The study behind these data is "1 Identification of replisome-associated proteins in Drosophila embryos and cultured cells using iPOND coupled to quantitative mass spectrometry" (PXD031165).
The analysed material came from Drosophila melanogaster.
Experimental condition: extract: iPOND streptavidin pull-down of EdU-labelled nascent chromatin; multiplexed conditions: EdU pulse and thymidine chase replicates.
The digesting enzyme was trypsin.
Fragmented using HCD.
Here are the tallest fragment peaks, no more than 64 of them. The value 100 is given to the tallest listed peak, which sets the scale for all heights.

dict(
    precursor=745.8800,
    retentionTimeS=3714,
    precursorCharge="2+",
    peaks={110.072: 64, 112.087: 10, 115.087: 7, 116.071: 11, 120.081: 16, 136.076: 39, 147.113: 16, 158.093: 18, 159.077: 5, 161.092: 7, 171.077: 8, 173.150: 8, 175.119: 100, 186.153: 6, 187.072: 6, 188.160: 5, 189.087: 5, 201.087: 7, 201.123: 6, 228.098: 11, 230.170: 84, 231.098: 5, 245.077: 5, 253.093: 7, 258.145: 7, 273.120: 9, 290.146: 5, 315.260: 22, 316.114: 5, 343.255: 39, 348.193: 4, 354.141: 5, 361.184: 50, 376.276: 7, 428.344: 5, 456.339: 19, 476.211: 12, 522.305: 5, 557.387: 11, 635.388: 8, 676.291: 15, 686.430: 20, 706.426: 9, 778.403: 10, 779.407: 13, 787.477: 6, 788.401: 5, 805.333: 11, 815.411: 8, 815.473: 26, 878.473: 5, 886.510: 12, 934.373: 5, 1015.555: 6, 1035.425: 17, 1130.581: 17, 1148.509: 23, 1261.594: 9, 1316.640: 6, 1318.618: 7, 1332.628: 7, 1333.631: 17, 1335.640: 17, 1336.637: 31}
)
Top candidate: [+229.1629]-LLTEEAEDADR - almost certain
Mods: a TMT 6/10/11-plex tag on the N-terminus
Precursor error: -0.6 ppm
Explained intensity: 60%
Bonds covered: 10 of 10
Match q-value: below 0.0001
Protein match: Probable ATP-dependent RNA helicase DDX55 homolog (CG9630, Q9VHU1)
Protein positions: 393-403
Neutral mass: 1489.745 Da
Order not fixed by the main ion series: none
Fragment matches: 112.087 (Imm-R-NH3), 158.093 (y(1)-NH3), 159.077 (internal-DA-CO), 175.119 (y(1)), 187.072 (internal-DA), 201.087 (internal-EA), 230.170 (cleaved tag), 231.098 (internal-TE), 245.077 (internal-ED), 273.120 (y(2)-NH3), 290.146 (y(2)), 315.260 (a(1)), 316.114 (internal-AED), 343.255 (b(1)), 361.184 (y(3)), 428.344 (a(2)), 456.339 (b(2)), 476.211 (y(4)), 557.387 (b(3)), 676.291 (y(6)), 686.430 (b(4)), 787.477 (a(5)), 805.333 (y(7)), 815.473 (b(5)), 886.510 (b(6)), 934.373 (y(8)), 1015.555 (b(7)), 1035.425 (y(9)), 1130.581 (b(8)), 1148.509 (y(10)), 1316.640 (b(10))